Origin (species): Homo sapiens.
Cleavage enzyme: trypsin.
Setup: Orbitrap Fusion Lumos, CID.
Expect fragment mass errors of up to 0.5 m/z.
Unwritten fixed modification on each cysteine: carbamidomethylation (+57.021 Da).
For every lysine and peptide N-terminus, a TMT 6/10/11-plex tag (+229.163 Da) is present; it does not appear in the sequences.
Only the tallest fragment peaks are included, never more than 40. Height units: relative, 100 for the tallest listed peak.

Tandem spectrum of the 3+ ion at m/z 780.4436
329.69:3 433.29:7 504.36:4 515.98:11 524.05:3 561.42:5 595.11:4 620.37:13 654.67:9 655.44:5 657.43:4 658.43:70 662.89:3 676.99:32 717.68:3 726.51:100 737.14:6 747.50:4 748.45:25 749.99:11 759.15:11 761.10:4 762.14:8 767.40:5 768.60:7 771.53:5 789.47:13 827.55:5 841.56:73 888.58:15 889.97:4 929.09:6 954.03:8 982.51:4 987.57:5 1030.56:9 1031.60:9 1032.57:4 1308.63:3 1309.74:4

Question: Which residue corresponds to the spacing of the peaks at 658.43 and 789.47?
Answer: Gap of 131.04 observed, consistent with residue mass 131.04 for methionine (M).

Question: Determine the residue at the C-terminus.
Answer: K (lysine).

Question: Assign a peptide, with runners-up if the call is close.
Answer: HTLSEVTNQLVVMPGAGK
Chance of being right: 0.99

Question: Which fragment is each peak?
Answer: 329.69: y5 2+, 433.29: y2, 504.36: y3, 561.42: y4, 620.37: b9 2+, 658.43: y5, 676.99: b10 2+, 726.51: b11 2+, 771.53: y6-H2O, 789.47: y6, 827.55: y14-H2O 2+, 841.56: b13 2+, 888.58: y7, 889.97: b14 2+, 954.03: b16 2+, 982.51: b17 2+, 987.57: y8

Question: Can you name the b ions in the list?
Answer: b9, b10, b11, b13, b14, b16 and b17.

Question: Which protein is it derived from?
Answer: Serine/threonine-protein kinase SIK2 (SIK2, Q9H0K1), residues 483 to 500.

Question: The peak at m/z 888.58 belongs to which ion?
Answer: At m/z 888.58 the ion is y7, which denotes the last 7 residues (VMPGAGK), charge 1+.